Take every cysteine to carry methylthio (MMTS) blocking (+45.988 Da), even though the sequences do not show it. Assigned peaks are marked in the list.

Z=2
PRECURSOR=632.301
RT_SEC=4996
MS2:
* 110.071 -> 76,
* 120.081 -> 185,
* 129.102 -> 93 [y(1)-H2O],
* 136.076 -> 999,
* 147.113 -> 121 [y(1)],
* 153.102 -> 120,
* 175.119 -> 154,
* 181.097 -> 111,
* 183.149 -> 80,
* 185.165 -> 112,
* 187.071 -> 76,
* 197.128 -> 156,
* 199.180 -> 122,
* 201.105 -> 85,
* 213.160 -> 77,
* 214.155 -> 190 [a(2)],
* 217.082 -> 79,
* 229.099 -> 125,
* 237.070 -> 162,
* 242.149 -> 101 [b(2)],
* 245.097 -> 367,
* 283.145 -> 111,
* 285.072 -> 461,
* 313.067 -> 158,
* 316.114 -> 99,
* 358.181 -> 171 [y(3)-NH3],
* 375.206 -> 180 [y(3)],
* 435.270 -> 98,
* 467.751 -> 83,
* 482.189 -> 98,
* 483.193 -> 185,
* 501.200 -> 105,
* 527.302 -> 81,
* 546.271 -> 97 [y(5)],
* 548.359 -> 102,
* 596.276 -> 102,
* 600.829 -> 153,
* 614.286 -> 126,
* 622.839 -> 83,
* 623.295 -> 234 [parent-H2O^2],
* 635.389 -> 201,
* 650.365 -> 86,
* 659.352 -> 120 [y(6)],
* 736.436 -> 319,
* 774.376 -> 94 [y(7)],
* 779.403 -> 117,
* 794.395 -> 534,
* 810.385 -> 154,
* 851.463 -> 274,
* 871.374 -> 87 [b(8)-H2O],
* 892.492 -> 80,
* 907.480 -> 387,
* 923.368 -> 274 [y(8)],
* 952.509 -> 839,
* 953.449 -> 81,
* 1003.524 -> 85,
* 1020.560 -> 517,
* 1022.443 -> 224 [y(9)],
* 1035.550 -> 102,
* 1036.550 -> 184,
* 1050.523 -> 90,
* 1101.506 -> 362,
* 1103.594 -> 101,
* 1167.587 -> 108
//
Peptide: QLVCDLGNPMK
How sure: very strong, 99%
Competing matches: -
Mods: only the fixed ones; Molecular formula: C52H90N14O16S3; Intensity explained: 17%; From protein: Integrin subunit alpha 5 (Itga5, A0A8I6A7G7); Residues: 777-787; Taxon: Rattus norvegicus
Another precursor seems to contribute: YCTDTSIIFR, charge 2, m/z 632.79; its peaks: 175.12 y(1) | 313.07 b(2) | 435.27 y(3) | 635.39 y(5) | 736.44 y(6) | 851.46 y(7) | 952.51 y(8) | 1101.51 y(9)

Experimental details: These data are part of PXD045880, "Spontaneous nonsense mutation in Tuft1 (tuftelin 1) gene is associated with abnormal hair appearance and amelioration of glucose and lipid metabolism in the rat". Organism of origin: Rattus norvegicus. Protease for the digest: trypsin. Acquisition: HCD on Orbitrap Exploris 480.